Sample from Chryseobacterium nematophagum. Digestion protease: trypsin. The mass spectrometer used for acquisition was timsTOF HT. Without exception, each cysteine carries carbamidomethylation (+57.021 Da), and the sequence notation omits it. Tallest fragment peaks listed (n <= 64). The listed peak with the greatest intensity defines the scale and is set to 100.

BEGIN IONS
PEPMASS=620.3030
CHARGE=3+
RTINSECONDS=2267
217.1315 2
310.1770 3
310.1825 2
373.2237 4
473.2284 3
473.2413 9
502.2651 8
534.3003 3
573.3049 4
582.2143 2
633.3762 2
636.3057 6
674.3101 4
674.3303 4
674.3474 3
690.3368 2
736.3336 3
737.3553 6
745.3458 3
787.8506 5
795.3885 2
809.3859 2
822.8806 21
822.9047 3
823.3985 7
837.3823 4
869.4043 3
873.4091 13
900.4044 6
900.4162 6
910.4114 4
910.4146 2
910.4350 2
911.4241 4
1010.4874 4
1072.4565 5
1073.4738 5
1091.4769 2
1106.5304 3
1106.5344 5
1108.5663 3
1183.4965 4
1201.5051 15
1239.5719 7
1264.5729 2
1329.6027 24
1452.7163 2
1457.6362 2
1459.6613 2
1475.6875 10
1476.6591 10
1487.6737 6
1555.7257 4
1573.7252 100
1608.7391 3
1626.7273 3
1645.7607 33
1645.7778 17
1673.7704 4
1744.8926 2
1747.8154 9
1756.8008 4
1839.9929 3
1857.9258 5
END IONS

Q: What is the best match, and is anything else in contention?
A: ITAPFKEGDYTYYYK (firm, 99%)

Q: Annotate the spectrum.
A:
- 1573.73: y12+
- 1329.60: y10+
- 822.88: y13++
- 1201.51: y9+
- 873.41: y14++
- 1476.66: y11+
- 473.24: y3+
- 502.27: internal PFKE
- 636.31: y4+
- 737.36: y5+
- 900.42: y6+
- 1072.46: y8+
- 373.22: internal PFK
- 1183.50: y9-H2O+
- 1555.73: y12-H2O+
- 310.18: y2+

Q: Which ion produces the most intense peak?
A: That peak, m/z 1573.7252, is y12+: the last 12 residues (PFKEGDYTYYYK), charge 1+.

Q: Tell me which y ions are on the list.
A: y2, y3, y4, y5, y6, y8, y9, y10, y11, y12, y13 and y14.

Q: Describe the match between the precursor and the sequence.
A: Theory gives m/z 620.3014; the error is then +2.5 ppm.

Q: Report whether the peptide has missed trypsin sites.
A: Yes: after K6 (1 in all).